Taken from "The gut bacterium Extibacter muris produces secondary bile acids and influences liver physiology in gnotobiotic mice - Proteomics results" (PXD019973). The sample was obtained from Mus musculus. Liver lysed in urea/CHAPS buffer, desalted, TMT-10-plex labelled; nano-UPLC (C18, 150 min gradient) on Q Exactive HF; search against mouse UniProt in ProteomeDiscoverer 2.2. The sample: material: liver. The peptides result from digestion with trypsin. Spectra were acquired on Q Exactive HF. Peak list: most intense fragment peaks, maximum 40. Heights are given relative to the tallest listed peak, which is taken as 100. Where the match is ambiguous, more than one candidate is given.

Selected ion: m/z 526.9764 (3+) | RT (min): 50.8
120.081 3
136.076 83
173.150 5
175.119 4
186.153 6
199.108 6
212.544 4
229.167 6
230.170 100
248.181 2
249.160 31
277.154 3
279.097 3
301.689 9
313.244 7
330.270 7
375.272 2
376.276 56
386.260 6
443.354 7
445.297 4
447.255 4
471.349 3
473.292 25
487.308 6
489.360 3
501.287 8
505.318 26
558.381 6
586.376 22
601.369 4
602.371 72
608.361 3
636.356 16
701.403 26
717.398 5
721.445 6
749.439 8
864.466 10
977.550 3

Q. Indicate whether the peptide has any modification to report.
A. Yes, list a TMT 6/10/11-plex tag on K4 and a TMT 6/10/11-plex tag on K9.

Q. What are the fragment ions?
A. 376.276 is y1+ +K[+229.1629] | 505.318 is y2+ +E | 602.371 is y3+ +P | 301.689 is y3++ | 717.398 is y4+ +D | 277.154 is b2+ +LY | 749.439 is b4+ +DK[+229.1629] | 977.550 is b6+ +ID | 487.308 is y2-H2O+ | 249.160 is a2+ | 721.445 is a4+ | 279.097 is int YD | 443.354 is int K[+229.1629]I-CO | 445.297 is int DK[+229.1629]-CO | 471.349 is int K[+229.1629]I | 473.292 is int DK[+229.1629] | 586.376 is int DK[+229.1629]I | 636.356 is int YDK[+229.1629] | 701.403 is int DK[+229.1629]ID | 136.076 is Y immonium | 230.170 is intact tag

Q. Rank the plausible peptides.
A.
* LYDK[+229.1629]IDPEK[+229.1629] (near certain, 99%)

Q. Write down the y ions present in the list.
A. y1, y2, y3 and y4.